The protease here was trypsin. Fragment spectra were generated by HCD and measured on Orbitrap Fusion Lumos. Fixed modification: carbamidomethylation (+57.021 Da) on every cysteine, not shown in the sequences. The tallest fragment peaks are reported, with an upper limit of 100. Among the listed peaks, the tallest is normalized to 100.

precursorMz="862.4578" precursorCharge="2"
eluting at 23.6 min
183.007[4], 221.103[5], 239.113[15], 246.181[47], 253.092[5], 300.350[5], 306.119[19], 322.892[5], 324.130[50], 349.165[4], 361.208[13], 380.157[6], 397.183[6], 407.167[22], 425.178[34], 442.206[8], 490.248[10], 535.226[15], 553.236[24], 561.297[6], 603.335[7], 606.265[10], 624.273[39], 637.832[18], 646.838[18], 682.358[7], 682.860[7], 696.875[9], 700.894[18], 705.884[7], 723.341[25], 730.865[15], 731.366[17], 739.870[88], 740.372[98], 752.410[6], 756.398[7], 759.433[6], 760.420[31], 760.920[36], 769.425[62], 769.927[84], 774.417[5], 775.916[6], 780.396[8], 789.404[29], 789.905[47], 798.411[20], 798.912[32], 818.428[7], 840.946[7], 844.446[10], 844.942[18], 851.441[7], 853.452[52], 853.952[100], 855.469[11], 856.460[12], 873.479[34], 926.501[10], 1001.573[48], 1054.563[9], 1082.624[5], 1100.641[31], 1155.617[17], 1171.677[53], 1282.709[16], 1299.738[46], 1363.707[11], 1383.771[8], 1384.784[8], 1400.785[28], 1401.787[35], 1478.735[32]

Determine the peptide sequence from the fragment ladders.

A precursor at m/z 862.4578 with charge 2+ means a neutral mass of 1722.901 Da.

y ladder, starting at 19.018 for water plus a proton, read from the C-terminus:
y2 246.181: +227.163 = a gap that fits K + V (order open)
y3 361.208: +115.027 = D
y4 490.248: +129.040 = E
y5 603.335: +113.087 = L/I
y6 759.433: +156.098 = R
y7 873.479: +114.046 = N
y8 1001.573: +128.094 = K
y9 1100.641: +99.068 = V
y10 1171.677: +71.036 = A
y11 1299.738: +128.061 = Q
y12 1400.785: +101.047 = T
From the last y ion up to MH+: 323.12 = a gap that fits H + W (order open)

Starting from a proton (1.007), the b series reads from the N-terminus:
b 324.130: +323.123 = a gap that fits H + W (order open)
b 425.178: +101.048 = T
b 553.236: +128.058 = Q
b 624.273: +71.037 = A
b 723.341: +99.068 = V
b 851.441: +128.100 = K
b 1363.707: +512.266 = residues left unassigned
b 1478.735: +115.028 = D
End of the b ladder to MH+ - H2O: 227.16 = a gap that fits K + V (order open)

Partial sequence: (323.123 Da)TQAVKNRLED(227.163 Da). L stands for leucine or isoleucine, which have the same mass.

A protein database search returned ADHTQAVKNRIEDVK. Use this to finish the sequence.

The gap of 323.123 is ADH, calculated 323.123.
The gap of 227.163 is VK, calculated 227.163.
Total: 1722.901 Da calculated, 1722.901 Da from the precursor.

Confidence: 0.99
Marked peaks:
853.952: p-NH3^2+
740.372: b13^2+ iso1
739.870: b13^2+
769.927: y13^2+ iso1
769.425: y13^2+
1171.677: y10
853.452: p-H2O^2+
324.130: b3
1001.573: y8
789.905: b14^2+ iso1
246.181: y2
1299.738: y11
624.273: b6
760.920: y13-H2O^2+ iso1
1401.787: y12 iso1
425.178: b4
873.479: y7
1478.735: b13
760.420: y13-H2O^2+
1100.641: y9
789.404: b14^2+
1400.785: y12
723.341: b7
553.236: b5
407.167: b4-H2O
306.119: b3-H2O
700.894: y12^2+
731.366: b13-H2O^2+ iso1
1282.709: y11-NH3
535.226: b5-H2O
239.113: int. HT
730.865: b13-H2O^2+
361.208: y3
856.460: y7-NH3
855.469: y7-H2O
1363.707: b12
490.248: y4
606.265: b6-H2O
780.396: b14-H2O^2+
682.358: b12^2+
682.860: b12^2+ iso1
851.441: b8
603.335: y5
818.428: y14-NH3^2+
561.297: b10^2+
397.183: a4
759.433: y6
1082.624: y9-H2O
253.092: int. DH
221.103: int. HT-H2O